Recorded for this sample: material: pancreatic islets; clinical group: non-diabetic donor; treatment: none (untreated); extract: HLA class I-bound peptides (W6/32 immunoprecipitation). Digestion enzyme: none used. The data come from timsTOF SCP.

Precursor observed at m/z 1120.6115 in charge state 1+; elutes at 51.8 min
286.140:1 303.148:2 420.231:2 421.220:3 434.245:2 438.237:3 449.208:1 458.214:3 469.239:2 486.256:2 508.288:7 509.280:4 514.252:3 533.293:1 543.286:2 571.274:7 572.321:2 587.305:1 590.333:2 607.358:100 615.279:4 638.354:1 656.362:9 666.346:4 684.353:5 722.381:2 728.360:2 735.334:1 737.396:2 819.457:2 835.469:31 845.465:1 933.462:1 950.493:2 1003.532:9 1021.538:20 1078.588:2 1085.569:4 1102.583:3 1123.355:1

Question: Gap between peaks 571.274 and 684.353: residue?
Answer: Subtraction gives 113.079, which matches the residue mass of leucine or isoleucine (L/I) (113.084).

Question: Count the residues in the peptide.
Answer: It has 10 residues.

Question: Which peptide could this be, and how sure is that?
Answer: GLDIDGIYRV (confidence 99%)

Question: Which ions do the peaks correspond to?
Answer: 286.140 = b3 | 449.208 = DGIY internal | 486.256 = a5 | 514.252 = b5 | 543.286 = a6 | 571.274 = b6 | 590.333 = y5-NH3 | 607.358 = y5 | 656.362 = a7 | 666.346 = b7-H2O | 684.353 = b7 | 722.381 = y6 | 835.469 = y7 | 933.462 = y8-NH3 | 950.493 = y8 | 1003.532 = b9 | 1102.583 = precursor-H2O

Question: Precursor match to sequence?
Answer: The deviation from the calculated m/z of 1120.5997 is +10.5 ppm.